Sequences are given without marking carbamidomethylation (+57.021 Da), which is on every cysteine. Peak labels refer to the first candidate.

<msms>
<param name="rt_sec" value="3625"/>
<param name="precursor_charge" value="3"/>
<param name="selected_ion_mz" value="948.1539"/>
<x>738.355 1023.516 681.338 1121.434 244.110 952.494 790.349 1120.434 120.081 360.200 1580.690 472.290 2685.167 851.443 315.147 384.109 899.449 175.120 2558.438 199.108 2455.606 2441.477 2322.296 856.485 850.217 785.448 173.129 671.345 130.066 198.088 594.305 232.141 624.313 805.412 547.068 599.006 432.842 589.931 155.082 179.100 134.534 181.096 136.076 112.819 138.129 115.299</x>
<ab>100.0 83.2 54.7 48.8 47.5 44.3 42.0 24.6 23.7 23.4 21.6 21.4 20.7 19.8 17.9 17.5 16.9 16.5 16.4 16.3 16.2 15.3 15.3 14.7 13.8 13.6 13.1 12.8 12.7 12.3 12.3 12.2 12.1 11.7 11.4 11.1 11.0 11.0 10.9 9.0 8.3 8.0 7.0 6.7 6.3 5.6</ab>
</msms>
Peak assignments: [(120.081, "immonium F"), (136.076, "immonium Y"), (175.120, "y1"), (360.200, "y3"), (624.313, "y5"), (738.355, "y6"), (851.443, "y7"), (952.494, "y8"), (1023.516, "y9")]
Proposed peptide: FGPLQVLETYGLTEGNVATINYTGQR picked at isotope +1
Probability: 90%
Modifications: none; Chemical formula: C127H197N33O41; Source protein: Long-chain fatty acid transport protein 3 (SLC27A3, Q5K4L6); Organism: Homo sapiens

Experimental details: The biological source of the sample is Homo sapiens. Proteolysis: trypsin. MS/MS fragmentation: HCD.